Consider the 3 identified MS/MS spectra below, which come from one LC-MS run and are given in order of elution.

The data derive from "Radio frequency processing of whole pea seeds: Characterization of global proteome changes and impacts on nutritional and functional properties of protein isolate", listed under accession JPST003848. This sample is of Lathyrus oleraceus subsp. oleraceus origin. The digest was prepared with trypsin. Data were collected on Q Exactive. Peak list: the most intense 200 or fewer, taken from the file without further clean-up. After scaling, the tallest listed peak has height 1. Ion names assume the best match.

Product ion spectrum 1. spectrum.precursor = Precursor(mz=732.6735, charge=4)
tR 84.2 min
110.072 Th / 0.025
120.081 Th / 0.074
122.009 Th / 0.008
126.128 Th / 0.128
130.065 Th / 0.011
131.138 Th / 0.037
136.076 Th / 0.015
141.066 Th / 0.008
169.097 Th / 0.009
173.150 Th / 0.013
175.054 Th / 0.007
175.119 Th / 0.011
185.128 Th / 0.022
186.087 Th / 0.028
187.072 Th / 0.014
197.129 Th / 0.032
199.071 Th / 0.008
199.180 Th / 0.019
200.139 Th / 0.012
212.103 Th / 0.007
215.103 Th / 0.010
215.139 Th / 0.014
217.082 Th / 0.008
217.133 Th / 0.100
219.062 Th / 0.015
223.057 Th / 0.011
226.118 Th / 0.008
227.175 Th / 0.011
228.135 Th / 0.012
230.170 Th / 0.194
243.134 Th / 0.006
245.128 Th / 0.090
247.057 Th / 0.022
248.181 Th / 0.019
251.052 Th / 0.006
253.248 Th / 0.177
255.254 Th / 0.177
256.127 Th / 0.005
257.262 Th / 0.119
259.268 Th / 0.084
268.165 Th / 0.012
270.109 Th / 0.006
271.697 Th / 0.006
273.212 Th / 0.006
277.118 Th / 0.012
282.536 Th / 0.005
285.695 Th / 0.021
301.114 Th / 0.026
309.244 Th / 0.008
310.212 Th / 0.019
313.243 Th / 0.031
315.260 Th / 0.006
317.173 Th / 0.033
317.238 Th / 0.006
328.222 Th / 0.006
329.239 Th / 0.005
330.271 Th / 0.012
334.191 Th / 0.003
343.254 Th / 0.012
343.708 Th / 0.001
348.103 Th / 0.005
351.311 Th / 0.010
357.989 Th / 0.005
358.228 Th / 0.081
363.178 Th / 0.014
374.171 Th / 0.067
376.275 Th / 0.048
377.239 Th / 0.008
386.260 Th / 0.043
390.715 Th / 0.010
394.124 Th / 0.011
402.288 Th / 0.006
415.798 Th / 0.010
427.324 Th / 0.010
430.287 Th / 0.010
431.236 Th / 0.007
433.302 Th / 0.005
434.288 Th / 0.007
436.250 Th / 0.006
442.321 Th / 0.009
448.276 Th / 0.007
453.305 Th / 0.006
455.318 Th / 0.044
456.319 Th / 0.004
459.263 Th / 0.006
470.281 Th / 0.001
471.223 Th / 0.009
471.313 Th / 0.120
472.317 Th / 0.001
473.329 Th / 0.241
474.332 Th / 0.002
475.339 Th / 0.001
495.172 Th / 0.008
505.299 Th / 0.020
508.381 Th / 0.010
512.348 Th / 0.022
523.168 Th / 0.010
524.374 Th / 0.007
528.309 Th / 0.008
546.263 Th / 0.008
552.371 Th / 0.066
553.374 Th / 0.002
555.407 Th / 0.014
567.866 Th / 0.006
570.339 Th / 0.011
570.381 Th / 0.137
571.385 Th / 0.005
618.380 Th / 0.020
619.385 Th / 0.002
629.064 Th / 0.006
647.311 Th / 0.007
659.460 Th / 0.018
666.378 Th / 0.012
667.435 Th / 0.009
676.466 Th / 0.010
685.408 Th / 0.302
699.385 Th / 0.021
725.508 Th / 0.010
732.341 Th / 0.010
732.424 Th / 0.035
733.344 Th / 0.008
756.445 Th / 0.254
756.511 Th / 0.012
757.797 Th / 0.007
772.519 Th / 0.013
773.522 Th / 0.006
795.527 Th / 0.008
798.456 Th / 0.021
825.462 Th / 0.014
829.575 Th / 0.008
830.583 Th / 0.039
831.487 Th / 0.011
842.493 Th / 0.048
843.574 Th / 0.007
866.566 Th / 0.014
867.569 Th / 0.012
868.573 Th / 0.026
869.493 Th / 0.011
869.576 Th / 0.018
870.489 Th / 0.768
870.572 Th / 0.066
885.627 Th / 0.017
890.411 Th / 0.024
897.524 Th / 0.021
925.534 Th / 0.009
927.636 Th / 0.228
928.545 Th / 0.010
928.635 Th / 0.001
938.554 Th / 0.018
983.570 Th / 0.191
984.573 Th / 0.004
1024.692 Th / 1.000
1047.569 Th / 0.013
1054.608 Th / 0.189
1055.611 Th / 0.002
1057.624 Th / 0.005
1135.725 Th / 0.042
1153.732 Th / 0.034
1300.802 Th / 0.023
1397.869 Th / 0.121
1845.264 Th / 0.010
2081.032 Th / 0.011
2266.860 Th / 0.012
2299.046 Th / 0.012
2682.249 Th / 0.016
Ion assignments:
- y1, 376.275
- y2, 473.329
- y3, 830.583
- y3^2, 415.798
- y4, 927.636
- y5, 1024.692
- y6, 1153.732
- y7, 1300.802
- b1, 358.228
- b2, 471.313
- b3, 570.381
- b4, 685.408
- b5, 756.445
- b6, 870.489
- b7, 983.570
- b8, 1054.608
- y2-H2O, 455.318
- y6-H2O, 1135.725
- b2-H2O, 453.305
- b3-H2O, 552.371
- a6, 842.493
- int(IA), 185.128
- int(AN), 186.087
- int(DA), 187.072
- int(LT-H2O), 197.129
- int(IL-CO), 199.180
- int(NI-CO), 200.139
- int(VD), 215.103
- int(LT), 215.139
- int(PF-CO), 217.133
- int(C[+45.9877]P-CO), 219.062
- int(TC[+45.9877]-CO), 223.057
- int(IL), 227.175
- int(NI), 228.135
- int(PF), 245.128
- int(C[+45.9877]P), 247.057
- int(TC[+45.9877]), 251.052
- int(FE), 277.118
- int(DAN), 301.114
- int(ILT-H2O), 310.212
- int(ILT), 328.222
- int(TC[+45.9877]P), 348.103
- int(PFE), 374.171
- int(C[+45.9877]PF), 394.124
- int(PFEP), 471.223
- int(TC[+45.9877]PF), 495.172
- int(C[+45.9877]PFE), 523.168
- int(PFEPPK[+229.1629]), 925.534
- immonium F, 120.081
- intact tag, 230.170
- reporter, 126.128
- reporter, 131.138
- y2-H2O iso1, 456.319
- b2 iso1, 472.317
- y2 iso1, 474.332
- y2 iso2, 475.339
- b3-H2O iso1, 553.374
- b3 iso1, 571.385
- y4 iso1, 928.635
- b7 iso1, 984.573
- b8 iso1, 1055.611
Peptide call: [+229.1629]-QIVDANIAILTC[+45.9877]PFEPPK[+229.1629]PK[+229.1629]
Confidence in the match: strong, 90%
Alternatives: nothing close

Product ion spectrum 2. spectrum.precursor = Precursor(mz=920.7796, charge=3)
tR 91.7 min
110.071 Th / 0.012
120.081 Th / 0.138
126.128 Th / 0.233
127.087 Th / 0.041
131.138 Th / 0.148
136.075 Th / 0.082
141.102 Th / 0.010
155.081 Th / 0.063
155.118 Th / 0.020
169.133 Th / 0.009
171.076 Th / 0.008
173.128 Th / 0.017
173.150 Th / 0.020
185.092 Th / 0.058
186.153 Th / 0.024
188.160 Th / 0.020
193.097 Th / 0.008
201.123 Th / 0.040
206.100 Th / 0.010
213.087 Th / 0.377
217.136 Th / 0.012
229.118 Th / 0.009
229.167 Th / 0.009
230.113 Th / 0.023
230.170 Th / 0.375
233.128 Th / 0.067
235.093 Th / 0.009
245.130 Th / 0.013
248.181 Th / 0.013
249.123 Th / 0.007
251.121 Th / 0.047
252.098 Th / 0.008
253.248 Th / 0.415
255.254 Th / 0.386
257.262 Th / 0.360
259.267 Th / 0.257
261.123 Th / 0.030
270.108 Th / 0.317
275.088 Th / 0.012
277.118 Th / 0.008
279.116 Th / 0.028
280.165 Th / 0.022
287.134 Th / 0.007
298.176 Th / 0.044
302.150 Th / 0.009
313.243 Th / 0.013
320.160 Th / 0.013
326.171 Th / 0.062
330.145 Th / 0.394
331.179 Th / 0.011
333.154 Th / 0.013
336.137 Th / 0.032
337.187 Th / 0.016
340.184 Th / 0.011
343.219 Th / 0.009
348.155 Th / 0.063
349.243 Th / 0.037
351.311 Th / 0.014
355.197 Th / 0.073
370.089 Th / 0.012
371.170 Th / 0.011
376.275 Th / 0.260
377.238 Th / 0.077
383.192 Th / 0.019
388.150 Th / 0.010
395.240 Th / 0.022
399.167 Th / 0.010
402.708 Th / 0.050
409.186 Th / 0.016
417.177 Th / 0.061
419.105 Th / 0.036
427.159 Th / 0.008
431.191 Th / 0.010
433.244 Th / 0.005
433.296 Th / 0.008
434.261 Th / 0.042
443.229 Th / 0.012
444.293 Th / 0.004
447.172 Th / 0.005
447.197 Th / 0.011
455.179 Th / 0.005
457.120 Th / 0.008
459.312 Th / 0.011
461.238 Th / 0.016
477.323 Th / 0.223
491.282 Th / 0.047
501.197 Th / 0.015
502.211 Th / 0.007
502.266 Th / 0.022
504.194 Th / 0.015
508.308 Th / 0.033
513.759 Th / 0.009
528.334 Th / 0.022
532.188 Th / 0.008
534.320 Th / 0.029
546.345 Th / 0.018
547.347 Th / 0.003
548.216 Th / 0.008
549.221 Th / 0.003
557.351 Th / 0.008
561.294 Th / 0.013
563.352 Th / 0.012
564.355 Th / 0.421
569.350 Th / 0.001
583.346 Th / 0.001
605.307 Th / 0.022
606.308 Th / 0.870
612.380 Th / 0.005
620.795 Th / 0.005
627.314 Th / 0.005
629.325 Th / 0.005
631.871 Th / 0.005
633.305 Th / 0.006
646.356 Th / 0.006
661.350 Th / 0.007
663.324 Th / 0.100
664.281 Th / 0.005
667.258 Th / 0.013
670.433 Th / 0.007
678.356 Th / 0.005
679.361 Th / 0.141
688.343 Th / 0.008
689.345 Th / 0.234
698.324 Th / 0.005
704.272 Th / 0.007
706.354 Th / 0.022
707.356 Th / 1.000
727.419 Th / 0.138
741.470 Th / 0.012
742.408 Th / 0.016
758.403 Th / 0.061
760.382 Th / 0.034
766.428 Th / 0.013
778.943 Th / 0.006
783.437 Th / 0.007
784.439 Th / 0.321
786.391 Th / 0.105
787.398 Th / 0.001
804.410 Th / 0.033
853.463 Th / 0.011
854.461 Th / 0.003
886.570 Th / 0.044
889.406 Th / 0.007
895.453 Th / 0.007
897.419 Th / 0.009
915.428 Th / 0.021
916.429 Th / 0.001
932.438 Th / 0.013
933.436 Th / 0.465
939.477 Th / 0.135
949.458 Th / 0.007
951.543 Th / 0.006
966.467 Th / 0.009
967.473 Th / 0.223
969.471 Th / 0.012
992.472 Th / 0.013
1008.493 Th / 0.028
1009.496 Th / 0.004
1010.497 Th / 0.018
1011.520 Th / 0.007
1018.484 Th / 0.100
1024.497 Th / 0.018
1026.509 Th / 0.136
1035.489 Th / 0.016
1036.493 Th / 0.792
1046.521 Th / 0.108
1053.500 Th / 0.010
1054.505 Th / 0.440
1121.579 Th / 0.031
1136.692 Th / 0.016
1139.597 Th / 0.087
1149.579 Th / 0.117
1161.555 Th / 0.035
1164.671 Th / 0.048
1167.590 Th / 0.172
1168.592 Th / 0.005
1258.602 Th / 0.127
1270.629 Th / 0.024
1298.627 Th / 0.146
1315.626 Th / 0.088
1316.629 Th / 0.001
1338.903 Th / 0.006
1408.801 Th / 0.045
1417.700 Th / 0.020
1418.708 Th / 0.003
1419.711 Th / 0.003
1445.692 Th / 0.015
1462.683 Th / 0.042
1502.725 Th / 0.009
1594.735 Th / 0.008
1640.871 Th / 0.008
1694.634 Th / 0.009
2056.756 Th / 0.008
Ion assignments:
- y1, 376.275
- y2, 477.323
- y3, 564.355
- y4, 727.419
- y5, 784.439
- y6, 933.436
- y7, 1046.521
- y8, 1161.555
- y9, 1258.602
- y10, 1315.626
- y11, 1462.683
- y14^2, 897.419
- b1, 377.238
- b2, 434.261
- b3, 491.282
- b4, 606.308
- b5, 707.356
- b6, 804.410
- b7, 967.473
- b8, 1054.505
- b9, 1167.590
- b10, 1298.627
- b11, 1445.692
- b12, 1502.725
- y2-H2O, 459.312
- y3-H2O, 546.345
- y5-H2O, 766.428
- y6-H2O, 915.428
- y9-H2O^2, 620.795
- y16-H2O^2, 1018.484
- b5-H2O, 689.345
- b6-H2O, 786.391
- b7-H2O, 949.458
- b8-H2O, 1036.493
- b9-H2O, 1149.579
- a1, 349.243
- a5, 679.361
- a7, 939.477
- a8, 1026.509
- a9, 1139.597
- a10, 1270.629
- a11, 1417.700
- int(GP-CO), 127.087
- int(GP), 155.081
- int(SI-CO), 173.128
- int(PD-CO), 185.092
- int(SI), 201.123
- int(PD), 213.087
- int(IM-CO), 217.136
- int(DI), 229.118
- int(PY-CO), 233.128
- int(IM), 245.130
- int(MF-CO), 251.121
- int(PY), 261.123
- int(GPD), 270.108
- int(MF), 279.116
- int(FGP), 302.150
- int(PDI), 326.171
- int(PYS-H2O), 330.145
- int(MFG), 336.137
- int(PYS), 348.155
- int(C[+45.9877]GY), 370.089
- int(GPDI), 383.192
- int(FGPD), 417.177
- int(C[+45.9877]GYS), 457.120
- int(PYSI), 461.238
- int(PDIC[+45.9877]G), 532.188
- immonium F, 120.081
- immonium Y, 136.075
- intact tag, 230.170
- reporter, 126.128
- reporter, 131.138
- y3-H2O iso1, 547.347
- b6-H2O iso1, 787.398
- y6-H2O iso1, 916.429
- b9 iso1, 1168.592
- y10 iso1, 1316.629
- a11 iso1, 1418.708
- a11 iso2, 1419.711
Peptide call: [+229.1629]-FGGDTPYSIMFGPDIC[+45.9877]GYSTK[+229.1629]
Confidence in the match: strong, 90%
Alternatives: nothing close

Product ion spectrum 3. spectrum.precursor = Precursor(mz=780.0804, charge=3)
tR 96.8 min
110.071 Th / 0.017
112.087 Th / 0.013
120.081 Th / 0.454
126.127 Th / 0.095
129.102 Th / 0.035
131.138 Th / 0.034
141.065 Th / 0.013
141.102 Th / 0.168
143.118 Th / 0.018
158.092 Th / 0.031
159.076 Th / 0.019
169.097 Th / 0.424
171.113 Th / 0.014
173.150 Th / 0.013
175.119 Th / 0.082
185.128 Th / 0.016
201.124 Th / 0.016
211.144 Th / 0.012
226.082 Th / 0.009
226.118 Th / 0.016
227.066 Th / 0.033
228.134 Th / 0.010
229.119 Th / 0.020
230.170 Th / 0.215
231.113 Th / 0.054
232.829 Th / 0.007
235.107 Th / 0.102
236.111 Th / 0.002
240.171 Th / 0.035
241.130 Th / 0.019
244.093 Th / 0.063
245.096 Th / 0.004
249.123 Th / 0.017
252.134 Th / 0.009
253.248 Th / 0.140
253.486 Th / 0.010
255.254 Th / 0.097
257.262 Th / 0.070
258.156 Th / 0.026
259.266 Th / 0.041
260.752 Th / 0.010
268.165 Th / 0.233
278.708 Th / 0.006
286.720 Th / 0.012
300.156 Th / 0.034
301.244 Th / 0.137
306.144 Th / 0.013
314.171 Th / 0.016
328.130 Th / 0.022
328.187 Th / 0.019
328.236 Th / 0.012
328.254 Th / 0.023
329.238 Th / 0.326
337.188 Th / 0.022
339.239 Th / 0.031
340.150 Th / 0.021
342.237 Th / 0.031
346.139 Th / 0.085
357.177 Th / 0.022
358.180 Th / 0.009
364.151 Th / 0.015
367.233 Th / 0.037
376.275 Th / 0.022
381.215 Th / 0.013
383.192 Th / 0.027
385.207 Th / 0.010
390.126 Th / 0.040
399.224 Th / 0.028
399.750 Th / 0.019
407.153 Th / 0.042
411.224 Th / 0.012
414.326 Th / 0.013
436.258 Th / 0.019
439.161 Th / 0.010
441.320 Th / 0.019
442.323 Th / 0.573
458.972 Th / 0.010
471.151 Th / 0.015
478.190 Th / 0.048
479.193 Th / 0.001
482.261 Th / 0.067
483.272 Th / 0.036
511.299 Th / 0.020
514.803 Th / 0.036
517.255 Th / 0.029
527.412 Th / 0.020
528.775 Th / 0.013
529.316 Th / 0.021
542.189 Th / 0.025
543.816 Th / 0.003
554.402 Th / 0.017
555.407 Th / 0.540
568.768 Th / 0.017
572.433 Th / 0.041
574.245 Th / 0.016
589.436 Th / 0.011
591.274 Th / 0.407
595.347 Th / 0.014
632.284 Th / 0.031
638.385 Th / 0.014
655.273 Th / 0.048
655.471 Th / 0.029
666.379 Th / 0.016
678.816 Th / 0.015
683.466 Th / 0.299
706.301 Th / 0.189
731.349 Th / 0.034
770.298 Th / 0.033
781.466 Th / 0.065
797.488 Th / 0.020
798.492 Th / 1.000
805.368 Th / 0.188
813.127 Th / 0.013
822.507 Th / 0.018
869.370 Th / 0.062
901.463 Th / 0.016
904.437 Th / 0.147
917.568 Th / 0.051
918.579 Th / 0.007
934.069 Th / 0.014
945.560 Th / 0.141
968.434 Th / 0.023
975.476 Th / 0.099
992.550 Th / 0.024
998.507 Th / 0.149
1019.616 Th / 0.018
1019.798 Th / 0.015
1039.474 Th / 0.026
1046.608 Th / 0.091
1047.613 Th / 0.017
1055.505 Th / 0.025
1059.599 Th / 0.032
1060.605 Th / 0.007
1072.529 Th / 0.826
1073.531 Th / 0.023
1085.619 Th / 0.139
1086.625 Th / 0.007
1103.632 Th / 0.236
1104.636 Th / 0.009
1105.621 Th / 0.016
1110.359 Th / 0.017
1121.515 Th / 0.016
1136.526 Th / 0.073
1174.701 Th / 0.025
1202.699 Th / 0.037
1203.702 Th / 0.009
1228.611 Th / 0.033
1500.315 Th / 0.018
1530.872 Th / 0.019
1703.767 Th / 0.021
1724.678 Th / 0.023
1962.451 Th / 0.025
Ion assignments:
- y1, 175.119
- y3, 471.151
- y4, 542.189
- y5, 655.273
- y6, 770.298
- y7, 869.370
- y8, 968.434
- y9, 1039.474
- y10, 1136.526
- y10^2, 568.768
- b1, 329.238
- b2, 442.323
- b3, 555.407
- b4, 683.466
- b5, 798.492
- b6, 945.560
- b7, 1046.608
- b8, 1103.632
- b9, 1202.699
- y1-NH3, 158.092
- y2-CH4SO, 258.156
- y3-CH4SO, 407.153
- y4-CH4SO, 478.190
- y5-CH4SO, 591.274
- y6-CH4SO, 706.301
- y7-CH4SO, 805.368
- y8-CH4SO, 904.437
- y9-CH4SO, 975.476
- y10-CH4SO, 1072.529
- y12-CH4SO, 1228.611
- b8-H2O, 1085.619
- a1, 301.244
- a2, 414.326
- a3, 527.412
- a4, 655.471
- a6, 917.568
- a9, 1174.701
- int(TG-H2O), 141.065
- int(PA-CO), 141.102
- int(AV-CO), 143.118
- int(TG), 159.076
- int(PA), 169.097
- int(AV), 171.113
- int(LA), 185.128
- int(DL-CO), 201.124
- int(DL), 229.119
- int(FT-H2O), 231.113
- int(QD), 244.093
- int(FT), 249.123
- int(VPA), 268.165
- int(DLA), 300.156
- int(FTG), 306.144
- int(VVD), 314.171
- int(VDL), 328.187
- int(DFT-H2O), 346.139
- int(LQD), 357.177
- int(DFT), 364.151
- int(VPAV), 367.233
- int(AVVD), 385.207
- int(VDLA), 399.224
- int(PAVVD), 482.261
- int(PAVVDL), 595.347
- immonium R-NH3, 112.087
- immonium F, 120.081
- intact tag, 230.170
- reporter, 126.127
- reporter, 131.138
- int(QD) iso1, 245.096
- int(LQD) iso1, 358.180
- y4-CH4SO iso1, 479.193
- a6 iso1, 918.579
- b7 iso1, 1047.613
- y10-CH4SO iso1, 1073.531
- b8-H2O iso1, 1086.625
- b8 iso1, 1104.636
- b9 iso1, 1203.702
Peptide call: [+229.1629]-VLLQDFTGVPAVVDLAC[+45.9877]M[+15.9949]R
Confidence in the match: strong, 90%
Alternatives: nothing close